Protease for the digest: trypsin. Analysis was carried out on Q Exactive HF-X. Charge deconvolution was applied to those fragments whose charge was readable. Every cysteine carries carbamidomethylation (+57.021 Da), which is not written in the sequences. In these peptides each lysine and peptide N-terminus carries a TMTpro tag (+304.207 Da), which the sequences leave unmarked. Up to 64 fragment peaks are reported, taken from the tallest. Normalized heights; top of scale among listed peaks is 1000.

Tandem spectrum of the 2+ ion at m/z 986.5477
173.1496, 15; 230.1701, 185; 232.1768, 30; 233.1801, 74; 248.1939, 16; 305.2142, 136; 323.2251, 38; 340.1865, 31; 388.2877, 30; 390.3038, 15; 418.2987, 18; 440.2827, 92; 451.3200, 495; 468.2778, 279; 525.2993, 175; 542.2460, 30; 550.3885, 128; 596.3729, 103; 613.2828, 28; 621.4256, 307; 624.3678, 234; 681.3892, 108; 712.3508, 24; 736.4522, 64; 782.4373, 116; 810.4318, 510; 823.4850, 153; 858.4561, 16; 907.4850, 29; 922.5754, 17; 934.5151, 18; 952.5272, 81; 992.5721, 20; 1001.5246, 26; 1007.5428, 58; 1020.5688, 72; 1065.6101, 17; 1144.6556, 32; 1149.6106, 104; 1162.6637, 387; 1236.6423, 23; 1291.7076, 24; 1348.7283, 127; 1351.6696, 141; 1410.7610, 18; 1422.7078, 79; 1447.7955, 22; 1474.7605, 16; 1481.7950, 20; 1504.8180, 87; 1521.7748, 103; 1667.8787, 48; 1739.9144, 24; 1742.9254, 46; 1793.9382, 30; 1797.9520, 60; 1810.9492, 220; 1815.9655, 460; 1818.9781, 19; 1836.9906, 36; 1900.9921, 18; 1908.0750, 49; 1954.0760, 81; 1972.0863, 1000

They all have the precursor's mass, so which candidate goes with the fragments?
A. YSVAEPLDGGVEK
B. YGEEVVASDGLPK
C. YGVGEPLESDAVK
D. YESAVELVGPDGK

C. Totals of matched b and y ions: 6 for A, 6 for B, 24 for C and 4 for D.

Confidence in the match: 0.99
Annotation: 451.3200 [y1 +K]; 550.3885 [y2 +V]; 621.4256 [y3 +A]; 736.4522 [y4 +D]; 823.4850 [y5 +S]; 952.5272 [y6 +E]; 1065.6101 [y7 +L]; 1162.6637 [y8 +P]; 1291.7076 [y9 +E]; 1348.7283 [y10 +G]; 1447.7955 [y11 +V]; 1504.8180 [y12 +G]; 468.2778 [b1 +Y]; 525.2993 [b2 +G]; 624.3678 [b3 +V]; 681.3892 [b4 +G]; 810.4318 [b5 +E]; 907.4850 [b6 +P]; 1020.5688 [b7 +L]; 1149.6106 [b8 +E]; 1236.6423 [b9 +S]; 1351.6696 [b10 +D]; 1422.7078 [b11 +A]; 1521.7748 [b12 +V]; 934.5151 [y6-H2O]; 1144.6556 [y8-H2O]; 440.2827 [a1]; 596.3729 [a3]; 782.4373 [a5]; 992.5721 [a7]; 1972.0863 [prec]; 340.1865 [internal EPL]; 542.2460 [internal PLESD]; 613.2828 [internal PLESDA]; 305.2142 [intact tag]